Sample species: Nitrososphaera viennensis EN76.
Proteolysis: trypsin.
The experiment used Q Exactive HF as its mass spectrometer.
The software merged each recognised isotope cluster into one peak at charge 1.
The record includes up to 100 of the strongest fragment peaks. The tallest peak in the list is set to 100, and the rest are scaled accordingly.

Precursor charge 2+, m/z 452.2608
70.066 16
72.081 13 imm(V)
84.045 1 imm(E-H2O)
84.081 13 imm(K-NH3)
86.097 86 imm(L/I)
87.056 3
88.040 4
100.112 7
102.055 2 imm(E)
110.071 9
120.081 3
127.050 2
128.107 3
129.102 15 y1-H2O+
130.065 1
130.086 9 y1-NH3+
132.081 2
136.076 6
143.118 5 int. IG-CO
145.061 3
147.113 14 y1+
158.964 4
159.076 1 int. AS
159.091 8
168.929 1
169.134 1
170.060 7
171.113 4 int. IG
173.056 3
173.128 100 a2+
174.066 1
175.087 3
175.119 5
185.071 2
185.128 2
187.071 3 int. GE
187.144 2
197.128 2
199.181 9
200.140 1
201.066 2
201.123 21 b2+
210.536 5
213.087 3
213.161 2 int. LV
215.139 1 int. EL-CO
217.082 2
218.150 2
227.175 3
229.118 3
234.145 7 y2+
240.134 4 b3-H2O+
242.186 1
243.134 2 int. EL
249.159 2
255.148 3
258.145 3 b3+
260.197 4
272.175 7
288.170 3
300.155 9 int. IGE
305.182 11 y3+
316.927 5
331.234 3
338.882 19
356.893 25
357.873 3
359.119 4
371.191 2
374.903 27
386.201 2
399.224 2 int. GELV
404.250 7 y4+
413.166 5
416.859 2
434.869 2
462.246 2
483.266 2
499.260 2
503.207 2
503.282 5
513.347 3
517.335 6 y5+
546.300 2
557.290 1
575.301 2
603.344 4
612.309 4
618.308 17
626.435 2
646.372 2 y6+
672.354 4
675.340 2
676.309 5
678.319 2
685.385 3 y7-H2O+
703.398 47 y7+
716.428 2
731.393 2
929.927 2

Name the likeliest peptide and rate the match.
SIGELVASK
Certainty: almost certain, 99%